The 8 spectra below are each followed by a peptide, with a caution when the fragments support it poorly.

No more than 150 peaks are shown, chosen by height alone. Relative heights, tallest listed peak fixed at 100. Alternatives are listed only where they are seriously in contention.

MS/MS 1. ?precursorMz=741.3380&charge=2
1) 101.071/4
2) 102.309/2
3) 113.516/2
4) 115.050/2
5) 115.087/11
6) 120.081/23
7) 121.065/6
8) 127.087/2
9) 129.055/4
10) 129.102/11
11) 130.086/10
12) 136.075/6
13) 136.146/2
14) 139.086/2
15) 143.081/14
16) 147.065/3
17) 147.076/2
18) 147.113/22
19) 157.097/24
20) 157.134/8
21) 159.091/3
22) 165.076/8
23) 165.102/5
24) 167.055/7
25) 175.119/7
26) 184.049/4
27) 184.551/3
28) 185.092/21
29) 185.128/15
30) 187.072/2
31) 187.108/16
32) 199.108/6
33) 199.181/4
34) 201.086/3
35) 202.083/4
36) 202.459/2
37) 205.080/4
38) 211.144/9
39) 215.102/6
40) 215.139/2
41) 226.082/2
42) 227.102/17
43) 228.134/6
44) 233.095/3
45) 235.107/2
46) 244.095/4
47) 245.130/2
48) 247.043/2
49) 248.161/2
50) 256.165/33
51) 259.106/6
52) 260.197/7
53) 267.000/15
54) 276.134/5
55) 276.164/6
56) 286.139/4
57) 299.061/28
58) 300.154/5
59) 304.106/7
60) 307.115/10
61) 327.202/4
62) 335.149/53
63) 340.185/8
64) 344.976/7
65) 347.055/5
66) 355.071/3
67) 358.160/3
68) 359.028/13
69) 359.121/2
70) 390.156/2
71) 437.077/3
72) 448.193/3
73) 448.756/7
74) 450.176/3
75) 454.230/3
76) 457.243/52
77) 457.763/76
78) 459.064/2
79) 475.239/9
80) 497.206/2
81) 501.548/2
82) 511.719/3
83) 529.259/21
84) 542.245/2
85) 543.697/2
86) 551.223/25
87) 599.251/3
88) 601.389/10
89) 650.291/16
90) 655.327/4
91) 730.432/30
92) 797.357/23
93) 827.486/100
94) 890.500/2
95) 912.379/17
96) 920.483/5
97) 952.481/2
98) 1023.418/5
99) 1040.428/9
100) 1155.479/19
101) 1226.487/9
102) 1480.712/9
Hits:
1. AALADQEYVQ[Deamidated]GC[Carbamidomethyl]R, 90%
Precursor mass error: -0.1 ppm
Cleavages seen: 6 of 12
Residues whose order the peaks leave open: D5-Q6, E7-G11
Peak annotations:
Q immonium 101.071
a2+ 115.087
Y immonium 136.075
b2+ 143.081
y1+ 175.119
b3+ 256.165
b4+ 327.202
y2+ 335.149
y8-H2O++ 511.719
y7+ 912.379
y8-NH3+ 1023.418
y9+ 1155.479

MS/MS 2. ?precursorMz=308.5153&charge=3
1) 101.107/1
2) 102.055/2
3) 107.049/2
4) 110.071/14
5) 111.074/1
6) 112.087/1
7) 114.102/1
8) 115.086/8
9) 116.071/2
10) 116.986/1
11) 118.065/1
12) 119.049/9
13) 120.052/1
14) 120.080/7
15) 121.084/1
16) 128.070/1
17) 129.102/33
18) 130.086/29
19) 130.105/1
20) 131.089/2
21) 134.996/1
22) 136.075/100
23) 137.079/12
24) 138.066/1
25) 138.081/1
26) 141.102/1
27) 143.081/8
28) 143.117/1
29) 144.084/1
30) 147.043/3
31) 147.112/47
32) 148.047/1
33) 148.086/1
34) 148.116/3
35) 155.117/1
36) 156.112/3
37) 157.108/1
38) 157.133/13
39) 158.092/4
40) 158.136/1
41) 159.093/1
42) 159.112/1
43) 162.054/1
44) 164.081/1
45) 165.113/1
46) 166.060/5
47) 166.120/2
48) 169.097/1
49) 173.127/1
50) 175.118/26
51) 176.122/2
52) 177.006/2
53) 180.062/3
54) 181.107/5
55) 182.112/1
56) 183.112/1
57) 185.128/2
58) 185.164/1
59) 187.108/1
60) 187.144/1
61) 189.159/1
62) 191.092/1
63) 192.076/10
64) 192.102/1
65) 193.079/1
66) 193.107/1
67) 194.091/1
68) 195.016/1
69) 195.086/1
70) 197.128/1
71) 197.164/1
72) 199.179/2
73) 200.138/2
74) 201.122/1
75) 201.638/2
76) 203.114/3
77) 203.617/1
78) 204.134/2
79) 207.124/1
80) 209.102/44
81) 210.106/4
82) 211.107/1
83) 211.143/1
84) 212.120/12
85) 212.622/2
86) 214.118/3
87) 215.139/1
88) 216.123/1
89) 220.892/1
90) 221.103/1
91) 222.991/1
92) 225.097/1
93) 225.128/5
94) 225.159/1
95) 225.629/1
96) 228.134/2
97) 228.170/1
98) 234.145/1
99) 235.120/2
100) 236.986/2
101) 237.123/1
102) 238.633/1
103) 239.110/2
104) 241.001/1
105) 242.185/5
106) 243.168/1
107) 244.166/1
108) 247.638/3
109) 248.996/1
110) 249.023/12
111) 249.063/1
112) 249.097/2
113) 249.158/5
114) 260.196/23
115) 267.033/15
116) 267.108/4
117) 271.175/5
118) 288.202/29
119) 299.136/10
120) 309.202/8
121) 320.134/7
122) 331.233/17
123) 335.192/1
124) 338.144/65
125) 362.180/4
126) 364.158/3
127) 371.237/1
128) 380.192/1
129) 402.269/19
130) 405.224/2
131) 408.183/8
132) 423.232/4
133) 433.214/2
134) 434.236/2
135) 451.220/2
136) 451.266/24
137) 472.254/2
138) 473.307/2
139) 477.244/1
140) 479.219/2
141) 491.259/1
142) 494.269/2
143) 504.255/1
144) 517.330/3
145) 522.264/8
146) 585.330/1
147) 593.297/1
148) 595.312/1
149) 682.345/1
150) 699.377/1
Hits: unidentified

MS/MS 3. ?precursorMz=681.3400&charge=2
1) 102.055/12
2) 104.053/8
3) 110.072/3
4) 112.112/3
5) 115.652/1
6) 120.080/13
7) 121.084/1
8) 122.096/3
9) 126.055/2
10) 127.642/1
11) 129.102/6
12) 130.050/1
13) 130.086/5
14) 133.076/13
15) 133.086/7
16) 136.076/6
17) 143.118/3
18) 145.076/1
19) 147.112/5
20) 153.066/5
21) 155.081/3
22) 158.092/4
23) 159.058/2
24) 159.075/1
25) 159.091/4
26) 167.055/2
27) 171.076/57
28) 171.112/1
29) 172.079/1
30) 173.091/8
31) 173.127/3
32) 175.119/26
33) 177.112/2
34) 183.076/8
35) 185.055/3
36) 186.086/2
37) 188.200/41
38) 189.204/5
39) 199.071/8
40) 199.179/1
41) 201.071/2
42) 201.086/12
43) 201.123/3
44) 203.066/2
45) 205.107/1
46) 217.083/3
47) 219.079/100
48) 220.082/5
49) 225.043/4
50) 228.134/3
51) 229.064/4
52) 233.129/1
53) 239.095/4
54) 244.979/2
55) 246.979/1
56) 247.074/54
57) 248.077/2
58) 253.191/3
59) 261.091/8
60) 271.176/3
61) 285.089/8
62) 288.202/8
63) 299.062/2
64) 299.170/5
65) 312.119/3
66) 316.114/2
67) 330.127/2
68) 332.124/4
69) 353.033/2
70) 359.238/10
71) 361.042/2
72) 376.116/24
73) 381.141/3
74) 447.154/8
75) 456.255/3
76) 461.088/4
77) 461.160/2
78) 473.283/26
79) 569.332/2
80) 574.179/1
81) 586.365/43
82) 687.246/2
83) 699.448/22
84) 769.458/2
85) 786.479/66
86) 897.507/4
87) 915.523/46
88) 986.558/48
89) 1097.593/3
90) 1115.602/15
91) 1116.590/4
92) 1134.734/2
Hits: no reliable match

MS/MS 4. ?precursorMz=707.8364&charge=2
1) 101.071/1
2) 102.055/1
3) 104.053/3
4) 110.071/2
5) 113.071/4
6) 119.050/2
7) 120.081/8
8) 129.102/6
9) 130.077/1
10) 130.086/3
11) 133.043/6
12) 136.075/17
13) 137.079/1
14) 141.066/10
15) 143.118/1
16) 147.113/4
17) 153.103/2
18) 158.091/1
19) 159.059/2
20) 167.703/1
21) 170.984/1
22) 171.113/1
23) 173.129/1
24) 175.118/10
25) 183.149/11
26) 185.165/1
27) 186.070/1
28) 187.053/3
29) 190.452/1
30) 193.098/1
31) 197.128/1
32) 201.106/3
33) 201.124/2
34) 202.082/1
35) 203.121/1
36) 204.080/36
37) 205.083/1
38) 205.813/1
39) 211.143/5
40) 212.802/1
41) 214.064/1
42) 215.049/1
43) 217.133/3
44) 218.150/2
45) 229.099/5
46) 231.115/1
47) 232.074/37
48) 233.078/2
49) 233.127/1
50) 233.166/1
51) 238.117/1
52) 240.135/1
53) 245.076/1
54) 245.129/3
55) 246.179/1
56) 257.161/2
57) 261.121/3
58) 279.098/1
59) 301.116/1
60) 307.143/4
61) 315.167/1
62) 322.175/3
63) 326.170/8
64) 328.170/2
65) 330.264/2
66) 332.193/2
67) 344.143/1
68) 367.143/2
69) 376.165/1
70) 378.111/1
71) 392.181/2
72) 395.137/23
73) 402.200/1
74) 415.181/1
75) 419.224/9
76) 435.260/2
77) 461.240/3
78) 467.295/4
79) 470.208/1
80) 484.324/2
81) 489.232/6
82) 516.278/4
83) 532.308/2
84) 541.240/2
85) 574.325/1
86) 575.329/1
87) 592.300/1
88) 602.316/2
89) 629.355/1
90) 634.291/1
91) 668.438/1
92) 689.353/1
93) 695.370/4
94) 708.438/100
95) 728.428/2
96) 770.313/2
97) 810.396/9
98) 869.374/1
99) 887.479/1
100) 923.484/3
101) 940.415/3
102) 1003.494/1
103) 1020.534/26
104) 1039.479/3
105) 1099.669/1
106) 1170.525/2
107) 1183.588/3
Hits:
1. FPMVAVNDAYC[Carbamidomethyl]K, 90%
Precursor mass error: +11.4 ppm
Cleavages seen: 10 of 11
Residues whose order the peaks leave open: N7-D8
Peak annotations:
M immonium 104.053
F immonium 120.081
y1-H2O+ 129.102
y1-NH3+ 130.086
C(cam) immonium 133.043
Y immonium 136.075
Y immonium M+1 137.079
y1+ 147.113
a2+ 217.133
b2+ 245.129
y2+ 307.143
b3+ 376.165
y3+ 470.208
y4+ 541.240
y11++ 634.291
y6+ 770.313
y7+ 869.374
y8+ 940.415
y9+ 1039.479
y10+ 1170.525

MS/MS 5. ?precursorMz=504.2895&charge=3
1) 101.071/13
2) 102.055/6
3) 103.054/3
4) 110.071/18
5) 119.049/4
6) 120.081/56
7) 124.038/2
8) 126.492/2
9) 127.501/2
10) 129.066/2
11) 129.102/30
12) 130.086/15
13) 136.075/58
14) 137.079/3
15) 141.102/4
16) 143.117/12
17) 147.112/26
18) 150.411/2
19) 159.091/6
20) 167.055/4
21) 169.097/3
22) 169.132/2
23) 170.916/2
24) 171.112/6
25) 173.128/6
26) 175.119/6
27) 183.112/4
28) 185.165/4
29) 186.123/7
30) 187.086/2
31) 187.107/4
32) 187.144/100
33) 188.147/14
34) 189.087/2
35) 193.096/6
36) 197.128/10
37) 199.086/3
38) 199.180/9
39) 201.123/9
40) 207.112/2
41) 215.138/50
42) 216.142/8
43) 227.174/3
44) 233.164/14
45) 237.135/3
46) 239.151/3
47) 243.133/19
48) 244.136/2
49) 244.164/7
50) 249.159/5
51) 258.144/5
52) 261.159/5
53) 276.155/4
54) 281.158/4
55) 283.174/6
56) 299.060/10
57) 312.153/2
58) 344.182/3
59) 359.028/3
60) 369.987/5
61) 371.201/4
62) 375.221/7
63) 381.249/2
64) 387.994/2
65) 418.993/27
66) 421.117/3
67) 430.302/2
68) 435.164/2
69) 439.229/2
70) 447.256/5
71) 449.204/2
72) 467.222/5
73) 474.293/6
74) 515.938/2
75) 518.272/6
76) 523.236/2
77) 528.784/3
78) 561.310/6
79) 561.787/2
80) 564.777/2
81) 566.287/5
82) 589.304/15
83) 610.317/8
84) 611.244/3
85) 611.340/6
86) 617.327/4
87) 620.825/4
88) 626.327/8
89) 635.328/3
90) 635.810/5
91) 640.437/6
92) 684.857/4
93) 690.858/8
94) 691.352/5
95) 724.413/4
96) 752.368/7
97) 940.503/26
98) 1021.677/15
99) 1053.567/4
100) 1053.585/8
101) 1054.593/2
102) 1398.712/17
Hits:
1. TLELLSELHVVEK isolated at M+1, 99%
Cleavages seen: 9 of 12
Residues whose order the peaks leave open: T1-L2, S6-L8
Peak annotations:
E immonium 102.055
H immonium 110.071
y1-H2O+ 129.102
y1-NH3+ 130.086
y1+ 147.112
a2+ 187.144
a2+ M+1 188.147
b2-H2O+ 197.128
b2+ 215.138
b2+ M+1 216.142
y2-H2O+ 258.144
y2+ 276.155
b3+ 344.182
y3+ 375.221
int(SELH) 467.222
y4+ 474.293
y5+ 611.340
y8+ 940.503
y9+ 1053.585
y9+ M+1 1054.593

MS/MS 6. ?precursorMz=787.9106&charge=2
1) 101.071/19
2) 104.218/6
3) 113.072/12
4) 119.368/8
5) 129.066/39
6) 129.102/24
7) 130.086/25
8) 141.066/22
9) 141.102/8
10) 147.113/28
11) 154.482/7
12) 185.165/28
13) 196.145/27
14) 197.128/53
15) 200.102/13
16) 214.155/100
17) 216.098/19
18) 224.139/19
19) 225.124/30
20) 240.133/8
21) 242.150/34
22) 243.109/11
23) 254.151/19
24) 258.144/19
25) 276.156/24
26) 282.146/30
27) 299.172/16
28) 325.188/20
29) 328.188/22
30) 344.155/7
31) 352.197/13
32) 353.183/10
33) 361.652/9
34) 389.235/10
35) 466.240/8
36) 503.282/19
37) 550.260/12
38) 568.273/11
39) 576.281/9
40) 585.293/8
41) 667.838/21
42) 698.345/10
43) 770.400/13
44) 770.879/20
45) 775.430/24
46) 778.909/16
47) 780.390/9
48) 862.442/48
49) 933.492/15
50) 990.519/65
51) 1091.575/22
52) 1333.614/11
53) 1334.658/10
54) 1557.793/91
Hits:
1. QLGANTGASSK[Carbamidomethyl]NLEK, 75%
Peak annotations:
a1+ 101.071
int(GA) 129.066
y1-H2O+ 129.102
y1-NH3+ 130.086
y1+ 147.113
a2+ 214.155
int(NT) 216.098
b2-H2O+ 224.139
b2-NH3+ 225.124
b2+ 242.150
int(GAN) 243.109
y2-H2O+ 258.144
y2+ 276.156
b3-NH3+ 282.146
b3+ 299.172
int(GANT) 344.155
b4-H2O+ 352.197
b4-NH3+ 353.183
y3+ 389.235
b5-H2O+ 466.240
y4+ 503.282
b6-NH3+ 568.273
b6+ 585.293
y6+ 775.430
p-H2O++ 778.909
y8+ 933.492
y9+ 990.519
y10+ 1091.575

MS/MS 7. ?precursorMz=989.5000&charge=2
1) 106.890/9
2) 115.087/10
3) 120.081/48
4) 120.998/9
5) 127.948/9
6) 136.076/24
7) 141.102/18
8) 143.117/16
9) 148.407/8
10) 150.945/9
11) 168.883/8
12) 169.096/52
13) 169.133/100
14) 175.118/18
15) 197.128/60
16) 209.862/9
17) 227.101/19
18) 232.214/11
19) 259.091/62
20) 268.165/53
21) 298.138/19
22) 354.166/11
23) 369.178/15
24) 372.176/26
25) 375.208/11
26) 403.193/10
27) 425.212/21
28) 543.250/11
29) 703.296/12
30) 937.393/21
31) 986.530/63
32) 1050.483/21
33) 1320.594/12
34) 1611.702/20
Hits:
1. EELLN[Deamidated]SGTFPWSVATGLR, 50%
Peak annotations:
F immonium 120.081
y1+ 175.118
b2+ 259.091
b3-H2O+ 354.166
b3+ 372.176
y9+ 986.530

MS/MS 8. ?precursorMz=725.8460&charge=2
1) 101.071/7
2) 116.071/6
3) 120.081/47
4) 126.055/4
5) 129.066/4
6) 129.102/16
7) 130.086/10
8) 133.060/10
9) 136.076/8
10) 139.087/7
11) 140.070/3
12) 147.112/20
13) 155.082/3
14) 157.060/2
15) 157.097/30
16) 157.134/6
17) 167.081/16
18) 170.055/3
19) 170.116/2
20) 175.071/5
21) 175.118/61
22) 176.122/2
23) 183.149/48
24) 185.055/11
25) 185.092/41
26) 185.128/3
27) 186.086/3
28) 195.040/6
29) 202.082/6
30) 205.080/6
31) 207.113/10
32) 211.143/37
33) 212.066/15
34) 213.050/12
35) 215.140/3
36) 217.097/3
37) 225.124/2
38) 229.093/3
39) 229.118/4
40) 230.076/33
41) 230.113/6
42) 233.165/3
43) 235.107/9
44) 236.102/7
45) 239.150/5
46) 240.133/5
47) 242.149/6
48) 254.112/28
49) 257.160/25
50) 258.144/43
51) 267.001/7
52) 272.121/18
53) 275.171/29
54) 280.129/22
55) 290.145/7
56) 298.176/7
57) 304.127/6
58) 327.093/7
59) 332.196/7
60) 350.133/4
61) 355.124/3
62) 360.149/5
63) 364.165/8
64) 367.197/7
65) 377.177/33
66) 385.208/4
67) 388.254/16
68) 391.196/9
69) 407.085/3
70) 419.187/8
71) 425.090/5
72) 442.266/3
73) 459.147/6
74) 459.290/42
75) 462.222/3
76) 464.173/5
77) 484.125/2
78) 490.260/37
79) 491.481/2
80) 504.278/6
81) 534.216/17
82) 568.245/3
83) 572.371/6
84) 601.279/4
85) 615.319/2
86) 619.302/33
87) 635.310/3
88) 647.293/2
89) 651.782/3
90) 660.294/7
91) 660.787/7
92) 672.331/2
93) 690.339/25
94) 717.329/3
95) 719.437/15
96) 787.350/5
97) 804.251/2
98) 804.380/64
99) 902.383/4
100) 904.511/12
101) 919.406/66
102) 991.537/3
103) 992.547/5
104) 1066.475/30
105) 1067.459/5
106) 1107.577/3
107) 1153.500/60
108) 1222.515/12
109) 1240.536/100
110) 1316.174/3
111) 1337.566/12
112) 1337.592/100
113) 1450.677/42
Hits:
1. DNN[Deamidated]DSGQFIAIQK, 50%
2. DNNDSGQ[Deamidated]FIAIQK, 30%
3. DNNDSGQFIAIQK isolated at M+1, 10%
Peak annotations, taking the likeliest candidate:
Q immonium 101.071
F immonium 120.081
y1-H2O+ 129.102
y1-NH3+ 130.086
y1+ 147.112
a2+ 202.082
b2-H2O+ 212.066
b2-NH3+ 213.050
b2+ 230.076
y2-H2O+ 257.160
y2-NH3+ 258.144
y2+ 275.171
b3-H2O+ 327.093
y3+ 388.254
y4-NH3+ 442.266
y4+ 459.290
y5+ 572.371
p-NH3++ 717.329
y6+ 719.437
p+ 1450.677

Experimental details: Cleavage enzyme: trypsin. Instrument: Q Exactive. The software merged each recognised isotope cluster into one peak at charge 1.